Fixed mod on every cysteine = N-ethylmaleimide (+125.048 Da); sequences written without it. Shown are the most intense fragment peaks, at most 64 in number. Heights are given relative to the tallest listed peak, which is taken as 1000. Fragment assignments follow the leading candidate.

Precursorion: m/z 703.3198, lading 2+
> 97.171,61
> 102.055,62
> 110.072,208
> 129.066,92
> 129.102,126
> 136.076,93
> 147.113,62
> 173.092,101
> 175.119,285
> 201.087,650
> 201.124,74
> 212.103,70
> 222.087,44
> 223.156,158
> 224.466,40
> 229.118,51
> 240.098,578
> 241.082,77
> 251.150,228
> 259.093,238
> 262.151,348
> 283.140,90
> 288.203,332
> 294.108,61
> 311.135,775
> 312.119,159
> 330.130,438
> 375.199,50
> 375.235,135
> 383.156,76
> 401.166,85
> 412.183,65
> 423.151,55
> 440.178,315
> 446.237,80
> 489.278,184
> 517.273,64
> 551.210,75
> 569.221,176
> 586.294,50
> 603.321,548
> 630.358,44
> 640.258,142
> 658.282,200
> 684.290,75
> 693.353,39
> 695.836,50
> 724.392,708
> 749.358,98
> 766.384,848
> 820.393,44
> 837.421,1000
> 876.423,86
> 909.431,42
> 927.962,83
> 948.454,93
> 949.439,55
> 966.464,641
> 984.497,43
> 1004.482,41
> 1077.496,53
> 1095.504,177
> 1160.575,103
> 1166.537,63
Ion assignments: y1 175.119, y2 262.151, y3 375.235, y4 489.278, y5 603.321, y6 766.384, y7 837.421, y8 966.464, y9 1095.504, y10 1166.537, b2 240.098, b3 311.135, b4 440.178, b5 569.221, b6 640.258, y5-NH3 586.294, y6-NH3 749.358, y7-NH3 820.393, y8-H2O 948.454, y8-NH3 949.439, y9-H2O 1077.496, b2-H2O 222.087, b3-NH3 294.108, b4-NH3 423.151, b5-H2O 551.210, a2 212.103, a3 283.140, a4 412.183, int. AE-CO 173.092, int. AE 201.087, int. LS 201.124, int. EE-H2O 241.082, int. EE 259.093, int. AEE-H2O 312.119, int. AEE 330.130, int. AEEA 401.166, imm(E) 102.055, imm(Y) 136.076
Sequence: (-17.03)-QQAEEAYNNLSR (confidence 99%)
PTMs: cyclisation to pyroglutamate on the N-terminus
Precursor mass error: -1.4 ppm
Matched intensity: 74%
Bonds covered: 10 of 11
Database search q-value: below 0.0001
Protein match: FI07923p (Karybeta3, Q9VN44)
Measured neutral mass: 1404.625 Da
Order not shown by the fragments: Q1-Q2

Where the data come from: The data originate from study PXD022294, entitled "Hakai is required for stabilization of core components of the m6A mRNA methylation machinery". Organism of origin: Drosophila melanogaster. The sample: strain: S2R+; material: cells; genotype: control knockdown (lacZ dsRNA). Proteins were proteolysed with trypsin. MS/MS on Q Exactive Plus, fragmentation by HCD.